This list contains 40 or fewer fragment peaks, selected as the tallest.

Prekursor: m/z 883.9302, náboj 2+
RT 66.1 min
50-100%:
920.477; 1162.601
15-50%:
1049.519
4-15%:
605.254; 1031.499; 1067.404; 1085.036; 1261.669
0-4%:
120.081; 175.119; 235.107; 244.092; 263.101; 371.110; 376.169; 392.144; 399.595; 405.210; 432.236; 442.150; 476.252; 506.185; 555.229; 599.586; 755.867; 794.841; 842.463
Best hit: DFENVLEPMFLAWR (0.99)
Monoisotopic mass: 1765.8498 Da | Intensity explained: 90% | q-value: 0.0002 | Source protein: assimilatory sulfite reductase (ferredoxin) (PPAR00522_LOCUS3157, A0A7S0UMK6) | Residues: 580-593 | Precursor neutral mass: 1765.846 Da | Residues whose order the peaks leave open: D1-F2, P8-L11, A12-W13
Assigned peaks: imm F at 120.081; y1 at 175.119; a2 at 235.107; internal-EN at 244.092; b2 at 263.101; internal-PMF at 376.169; b3 at 392.144; y3 at 432.236; b4 at 506.185; b5 at 605.254; y7 at 920.477; y8-18 at 1031.499; y8 at 1049.519; y9 at 1162.601; y10 at 1261.669

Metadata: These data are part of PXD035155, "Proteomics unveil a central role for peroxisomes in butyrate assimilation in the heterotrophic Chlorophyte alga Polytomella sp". The origin of the sample is Polytomella sp. SAG 198.80. Sample conditions: strain: SAG 198.80; material: cells; medium: HAP medium with acetate (1 gC/L); time: exponential growth phase. Enzymatic digestion was performed using trypsin. Source instrument: Q Exactive HF.